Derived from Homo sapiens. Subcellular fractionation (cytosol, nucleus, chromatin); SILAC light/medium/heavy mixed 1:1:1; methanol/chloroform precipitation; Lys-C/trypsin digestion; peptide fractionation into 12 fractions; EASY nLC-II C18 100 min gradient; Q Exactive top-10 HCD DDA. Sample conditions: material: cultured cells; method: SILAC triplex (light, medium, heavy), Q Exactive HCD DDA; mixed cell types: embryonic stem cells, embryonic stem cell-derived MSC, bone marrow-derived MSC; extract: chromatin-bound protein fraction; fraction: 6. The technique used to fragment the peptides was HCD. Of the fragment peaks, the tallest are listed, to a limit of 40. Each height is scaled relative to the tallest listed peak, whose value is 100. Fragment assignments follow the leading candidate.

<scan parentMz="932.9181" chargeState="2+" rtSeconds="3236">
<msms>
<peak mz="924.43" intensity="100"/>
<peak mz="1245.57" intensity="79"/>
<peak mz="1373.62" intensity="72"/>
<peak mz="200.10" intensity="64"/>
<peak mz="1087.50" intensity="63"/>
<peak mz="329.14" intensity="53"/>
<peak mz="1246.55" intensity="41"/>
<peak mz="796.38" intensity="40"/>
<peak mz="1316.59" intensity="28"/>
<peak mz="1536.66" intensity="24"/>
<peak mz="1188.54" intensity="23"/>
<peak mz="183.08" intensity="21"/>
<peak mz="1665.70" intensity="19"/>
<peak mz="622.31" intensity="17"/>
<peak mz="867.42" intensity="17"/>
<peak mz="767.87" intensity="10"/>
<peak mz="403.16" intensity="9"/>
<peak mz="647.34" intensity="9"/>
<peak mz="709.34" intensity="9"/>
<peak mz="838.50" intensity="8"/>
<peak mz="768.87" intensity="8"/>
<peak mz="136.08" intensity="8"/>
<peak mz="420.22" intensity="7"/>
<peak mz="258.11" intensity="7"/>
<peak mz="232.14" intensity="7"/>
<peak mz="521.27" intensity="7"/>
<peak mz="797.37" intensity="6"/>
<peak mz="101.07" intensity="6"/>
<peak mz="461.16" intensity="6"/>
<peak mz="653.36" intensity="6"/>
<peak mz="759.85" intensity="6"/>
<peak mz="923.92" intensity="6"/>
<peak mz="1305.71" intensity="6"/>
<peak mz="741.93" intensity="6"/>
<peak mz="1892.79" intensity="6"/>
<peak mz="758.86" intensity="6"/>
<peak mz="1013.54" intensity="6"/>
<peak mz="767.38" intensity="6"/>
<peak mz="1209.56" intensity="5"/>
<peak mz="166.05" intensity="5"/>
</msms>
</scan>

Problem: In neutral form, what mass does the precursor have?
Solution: Neutral mass = 2 × (m/z − 1.00728) = 1863.822 Da.

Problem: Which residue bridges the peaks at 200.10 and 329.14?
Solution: The spacing of 129.04 matches glutamate (E), whose residue mass is 129.04.

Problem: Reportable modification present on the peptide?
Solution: No, none.

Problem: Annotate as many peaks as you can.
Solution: y2 (232.14), y4 (420.22), y5 (521.27), y6 (622.31), y7 (709.34), y8 (796.38), y9 (867.42), y10 (924.43), y11 (1087.50), y12 (1188.54), y13 (1245.57), y14 (1316.59), y15 (1373.62), b2 (200.10), b3 (329.14), y16-H2O²⁺ (759.85), b2-NH3 (183.08), prec-H2O²⁺ (923.92), int. QE (258.11), imm Q (101.07), imm Y (136.08)

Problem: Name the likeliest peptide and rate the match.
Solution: AQEYGAGTYGASSTTSTGR
Match confidence: very strong

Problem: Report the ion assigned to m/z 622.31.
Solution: Peak m/z 622.31 -> y6: the last 6 residues (TTSTGR), charge 1+.

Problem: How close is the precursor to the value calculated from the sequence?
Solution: theoretical_mz=932.9190; error=-1.0 ppm.